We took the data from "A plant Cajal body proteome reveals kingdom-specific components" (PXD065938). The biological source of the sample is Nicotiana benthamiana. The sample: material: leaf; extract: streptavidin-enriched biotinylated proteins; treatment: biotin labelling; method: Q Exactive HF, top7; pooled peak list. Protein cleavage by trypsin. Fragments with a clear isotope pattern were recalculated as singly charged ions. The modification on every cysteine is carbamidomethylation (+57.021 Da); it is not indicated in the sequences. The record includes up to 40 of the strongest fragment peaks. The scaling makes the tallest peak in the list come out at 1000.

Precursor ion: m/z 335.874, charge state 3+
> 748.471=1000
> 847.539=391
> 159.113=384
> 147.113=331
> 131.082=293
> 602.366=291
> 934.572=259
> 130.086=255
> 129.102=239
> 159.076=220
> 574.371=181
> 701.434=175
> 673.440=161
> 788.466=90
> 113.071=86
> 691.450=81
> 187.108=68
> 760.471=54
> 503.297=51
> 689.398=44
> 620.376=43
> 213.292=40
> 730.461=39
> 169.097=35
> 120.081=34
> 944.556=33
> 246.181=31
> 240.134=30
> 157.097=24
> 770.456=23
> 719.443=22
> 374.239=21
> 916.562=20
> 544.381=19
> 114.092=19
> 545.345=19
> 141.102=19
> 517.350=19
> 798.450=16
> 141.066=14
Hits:
1) ASVGFK[+42.0470]AGVK (highly likely)
Chemical formula: C47H80N12O12 | Monoisotopic mass: 1004.6019 Da | Cleavages seen: 8 of 9 | Observed mass: 1004.600 Da | Residues the ladder does not order: A7-G8
Identified fragments: 120.08 -> imm. F | 129.10 -> y1-18 | 130.09 -> y1-17 | 131.08 -> a2 | 141.07 -> b2-18 | 147.11 -> y1 | 157.10 -> int VG | 159.08 -> b2 | 159.11 -> int SV-28 | 169.10 -> int SV-18 | 187.11 -> int SV | 240.13 -> b3-18 | 246.18 -> y2 | 374.24 -> y4 | 544.38 -> y5 | 691.45 -> y6 | 748.47 -> y7 | 847.54 -> y8 | 916.56 -> y9-18 | 934.57 -> y9